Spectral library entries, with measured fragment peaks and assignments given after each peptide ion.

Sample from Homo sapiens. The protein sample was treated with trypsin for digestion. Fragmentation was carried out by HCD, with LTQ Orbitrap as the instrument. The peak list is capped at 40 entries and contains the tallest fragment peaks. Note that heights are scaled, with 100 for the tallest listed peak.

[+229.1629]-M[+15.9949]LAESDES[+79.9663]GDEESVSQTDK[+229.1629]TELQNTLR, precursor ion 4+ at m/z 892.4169
175.116=12 (y1)
230.167=13
274.092=16
353.108=13
376.275=19
377.205=9 (b1)
418.134=13
473.328=18
489.359=20
490.289=18 (b2)
529.307=8
561.325=23 (b3)
622.768=14
626.370=18 (b4-64)
631.353=10 (y5)
631.773=30
640.459=13
666.395=33 (y9^2)
687.289=10
690.369=43 (b4)
696.293=15
702.471=19
723.908=19 (y10^2)
744.435=19 (y6)
774.432=32 (y11^2)
777.399=18 (b5)
801.540=10
828.429=18 (b6-64)
838.463=22 (y12^2)
872.973=11 (y13-18^2)
873.473=16 (y7)
881.977=100 (y13^2)
931.509=31 (y14^2)
974.528=12 (y8)
975.027=70 (y15^2)
1021.468=10 (b7)
1031.045=9
1039.547=30 (y16^2)
1104.069=18 (y17^2)
1137.633=12
How sure: 98%

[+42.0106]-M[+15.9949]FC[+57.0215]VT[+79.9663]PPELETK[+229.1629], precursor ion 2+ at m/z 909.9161
120.080=14 (imm F)
159.091=14
165.102=24
173.503=20
173.512=10
181.096=14
190.053=76 (b1)
227.102=17 (internal-PE)
230.170=27 (intact tag)
280.112=6 (internal-FC[+57.0215]-28)
308.106=29 (internal-FC[+57.0215])
317.112=17
337.120=21 (b2)
342.128=27
343.142=24
354.148=12
376.275=34 (y1)
406.141=27
449.300=11
450.254=14
477.321=36 (y2)
490.211=21
521.801=53 (y7^2)
606.367=25 (y3)
612.854=16 (y9-98^2)
619.359=14
703.396=11
719.449=23 (y4)
800.543=6
829.424=10
831.458=24 (y5-17)
848.489=15 (y5)
877.482=10
897.600=6
902.492=25
945.545=66 (y6)
1024.589=10 (y7-18)
1042.596=100 (y7)
1107.628=8
1125.632=34 (y8-98)
How sure: 99%